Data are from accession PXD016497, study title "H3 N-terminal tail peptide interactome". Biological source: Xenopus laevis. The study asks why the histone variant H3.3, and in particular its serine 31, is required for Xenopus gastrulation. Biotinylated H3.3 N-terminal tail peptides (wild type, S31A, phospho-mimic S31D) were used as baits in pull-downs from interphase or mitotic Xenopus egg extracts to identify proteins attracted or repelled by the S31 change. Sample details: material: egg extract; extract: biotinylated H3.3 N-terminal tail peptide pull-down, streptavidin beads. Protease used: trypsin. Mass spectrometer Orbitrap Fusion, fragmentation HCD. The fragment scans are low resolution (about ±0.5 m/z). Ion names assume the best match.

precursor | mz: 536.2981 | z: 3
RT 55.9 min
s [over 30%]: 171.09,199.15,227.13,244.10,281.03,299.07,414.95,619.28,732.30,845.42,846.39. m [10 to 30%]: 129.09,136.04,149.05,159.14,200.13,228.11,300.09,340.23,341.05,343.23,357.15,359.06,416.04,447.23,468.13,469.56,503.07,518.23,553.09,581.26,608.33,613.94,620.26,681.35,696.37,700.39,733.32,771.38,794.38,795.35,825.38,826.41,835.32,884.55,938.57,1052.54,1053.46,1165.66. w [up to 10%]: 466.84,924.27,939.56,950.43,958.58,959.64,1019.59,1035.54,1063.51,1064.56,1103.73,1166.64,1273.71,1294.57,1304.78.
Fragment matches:
- 468.13: y4+
- 581.26: y5+
- 696.37: y6+
- 825.38: y7+
- 938.57: y8+
- 469.56: y8++
- 1052.54: y9+
- 1165.66: y10+
- 1294.57: y11+
- 199.15: b2+
- 129.09: y1-H2O+
- 1035.54: y9-NH3+
- 447.23: b8-H2O++
- 171.09: a2+
- 826.41: y7+ iso1
- 939.56: y8+ iso1
- 1053.46: y9+ iso1
- 1166.64: y10+ iso1
Ranked matches: {"VVNEINIEDLHLAK": "99%"}
Modifications: none
Chemical formula: C71H119N19O23
Calculated mass: 1605.8726 Da
Precursor mass error: -0.1 ppm
Share of listed intensity explained: 27%
Precursor neutral mass: 1605.872 Da